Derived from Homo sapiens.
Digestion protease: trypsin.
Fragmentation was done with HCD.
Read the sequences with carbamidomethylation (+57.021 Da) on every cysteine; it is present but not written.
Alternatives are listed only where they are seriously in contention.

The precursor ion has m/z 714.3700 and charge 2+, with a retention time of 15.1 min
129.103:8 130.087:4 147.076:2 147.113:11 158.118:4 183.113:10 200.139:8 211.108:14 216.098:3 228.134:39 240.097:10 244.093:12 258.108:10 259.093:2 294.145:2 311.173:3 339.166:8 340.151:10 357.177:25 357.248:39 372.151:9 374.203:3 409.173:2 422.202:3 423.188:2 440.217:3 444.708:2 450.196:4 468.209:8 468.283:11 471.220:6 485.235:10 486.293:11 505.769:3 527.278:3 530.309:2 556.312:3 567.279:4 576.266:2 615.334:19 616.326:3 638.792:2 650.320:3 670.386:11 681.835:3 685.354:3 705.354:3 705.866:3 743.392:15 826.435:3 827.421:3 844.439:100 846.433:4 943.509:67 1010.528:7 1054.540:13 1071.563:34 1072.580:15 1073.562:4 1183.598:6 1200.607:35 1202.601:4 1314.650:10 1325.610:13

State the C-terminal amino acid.
Lysine, symbol K.

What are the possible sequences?
1) LNEQVTQEQ[+0.9840]PLK (confidence 99%)

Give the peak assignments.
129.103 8 y1-H2O
130.087 4 y1-NH3
147.076 2 ?
147.113 11 y1
158.118 4 ?
183.113 10 ?
200.139 8 a2
211.108 14 b2-NH3
216.098 3 int NE-CO
228.134 39 b2
240.097 10 int EQ-H2O
244.093 12 int NE
258.108 10 int EQ
259.093 2 int EQ[+0.9840]
294.145 2 ?
311.173 3 ?
339.166 8 b3-H2O
340.151 10 b3-NH3
357.177 25 b3
357.248 39 y3
372.151 9 int NEQ
374.203 3 ?
409.173 2 ?
422.202 3 ?
423.188 2 ?
440.217 3 ?
444.708 2 ?
450.196 4 ?
468.209 8 b4-NH3
468.283 11 y4-H2O
471.220 6 int NEQV
485.235 10 b4
486.293 11 y4
505.769 3 ?
527.278 3 y9-H2O^2
530.309 2 ?
556.312 3 ?
567.279 4 b5-NH3
576.266 2 ?
615.334 19 y5
616.326 3 ?
638.792 2 ?
650.320 3 ?
670.386 11 ?
681.835 3 ?
685.354 3 b6
705.354 3 ?
705.866 3 ?
743.392 15 y6
826.435 3 y7-H2O
827.421 3 y7-NH3
844.439 100 y7
846.433 4 ?
943.509 67 y8
1010.528 7 ?
1054.540 13 y9-NH3
1071.563 34 y9
1072.580 15 ?
1073.562 4 ?
1183.598 6 ?
1200.607 35 y10
1202.601 4 ?
1314.650 10 y11
1325.610 13 ?

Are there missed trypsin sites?
None were missed.